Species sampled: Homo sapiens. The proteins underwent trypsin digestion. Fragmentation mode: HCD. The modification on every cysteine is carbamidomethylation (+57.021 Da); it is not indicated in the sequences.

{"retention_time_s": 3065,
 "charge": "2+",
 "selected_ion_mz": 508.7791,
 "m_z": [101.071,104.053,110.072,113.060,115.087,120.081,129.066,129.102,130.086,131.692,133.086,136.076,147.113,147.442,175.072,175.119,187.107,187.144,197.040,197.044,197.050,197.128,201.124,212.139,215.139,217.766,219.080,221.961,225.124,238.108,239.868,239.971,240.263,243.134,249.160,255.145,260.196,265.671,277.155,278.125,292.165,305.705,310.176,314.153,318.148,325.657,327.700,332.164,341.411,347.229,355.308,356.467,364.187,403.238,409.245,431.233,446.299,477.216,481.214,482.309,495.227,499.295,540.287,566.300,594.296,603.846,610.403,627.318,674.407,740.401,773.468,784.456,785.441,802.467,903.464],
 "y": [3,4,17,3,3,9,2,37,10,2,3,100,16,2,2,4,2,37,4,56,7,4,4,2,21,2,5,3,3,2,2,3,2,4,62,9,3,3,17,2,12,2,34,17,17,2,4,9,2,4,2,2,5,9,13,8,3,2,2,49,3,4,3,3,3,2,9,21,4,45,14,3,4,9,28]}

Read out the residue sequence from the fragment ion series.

Precursor m/z = 508.7791, charge = 2+, neutral mass = 1015.544 Da.

y series from the C-terminal end, starting value H2O + H+ (19.018):
y1 147.113: +128.095 = K
y2 310.176: +163.063 = Y
y3 409.245: +99.069 = V
y4 540.287: +131.042 = M
y5 627.318: +87.031 = S
y6 740.401: +113.083 = L/I
y7 903.464: +163.063 = Y
Subtract the last y ion from the whole peptide (MH+): 113.09 = L/I

IYLSMVYK, calculated mass 1015.541 Da, is the peptide that was matched. The ladders do not distinguish L from I.

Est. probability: 99%
Matched peaks: immonium M at 104.053 | y1-H2O at 129.102 | y1-NH3 at 130.086 | immonium Y at 136.076 | y1 at 147.113 | internal-LS at 201.124 | internal-SM at 219.080 | a2 at 249.160 | b2 at 277.155 | y2-H2O at 292.165 | y2 at 310.176 | internal-LSM-H2O at 314.153 | internal-SMV at 318.148 | internal-LSM at 332.164 | internal-YLS at 364.187 | y3 at 409.245 | internal-LSMV at 431.233 | internal-SMVY at 481.214 | internal-YLSM at 495.227 | y4 at 540.287 | y5 at 627.318 | y6 at 740.401 | y7 at 903.464